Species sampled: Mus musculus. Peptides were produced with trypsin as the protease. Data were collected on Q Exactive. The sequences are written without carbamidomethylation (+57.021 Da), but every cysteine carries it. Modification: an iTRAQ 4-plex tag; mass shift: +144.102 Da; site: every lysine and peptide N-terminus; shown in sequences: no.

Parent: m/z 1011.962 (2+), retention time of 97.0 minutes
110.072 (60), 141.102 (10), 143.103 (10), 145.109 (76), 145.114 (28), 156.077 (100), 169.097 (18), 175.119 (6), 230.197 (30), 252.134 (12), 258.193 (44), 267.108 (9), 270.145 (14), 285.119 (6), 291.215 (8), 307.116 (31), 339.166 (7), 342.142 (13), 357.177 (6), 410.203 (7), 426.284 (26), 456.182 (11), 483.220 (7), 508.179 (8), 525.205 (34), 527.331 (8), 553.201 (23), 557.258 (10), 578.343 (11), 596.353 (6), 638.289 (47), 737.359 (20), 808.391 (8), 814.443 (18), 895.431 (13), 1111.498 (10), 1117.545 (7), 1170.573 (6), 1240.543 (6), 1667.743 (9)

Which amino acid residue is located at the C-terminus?
Histidine, i.e. H.

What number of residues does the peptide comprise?
Number of residues: 18.

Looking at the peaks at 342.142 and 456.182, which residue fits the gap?
Measured gap 114.040 versus residue mass 114.043: a match to asparagine (N).

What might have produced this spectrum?
LPATSAESESAVIS(ph)NGEH
Est. probability: 99%

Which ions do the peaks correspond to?
imm. H	110.072
internal-PA-CO	141.102
cleaved tag	145.109
y1	156.077
internal-PA	169.097
a1	230.197
internal-PAT-H2O	252.134
b1	258.193
y2-H2O	267.108
internal-PAT	270.145
y2	285.119
y3	342.142
internal-PATS	357.177
b3	426.284
y4	456.182
y5-H3PO4	525.205
b4	527.331
internal-PATSAE	557.258
b5-H2O	596.353
y6-H3PO4	638.289
y7-H3PO4	737.359
y8-H3PO4	808.391
b7	814.443
y9-H3PO4	895.431
y11-H3PO4	1111.498
b10	1117.545
b11-H2O	1170.573
y12-H3PO4	1240.543
y17-H3PO4	1667.743

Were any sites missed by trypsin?
Zero.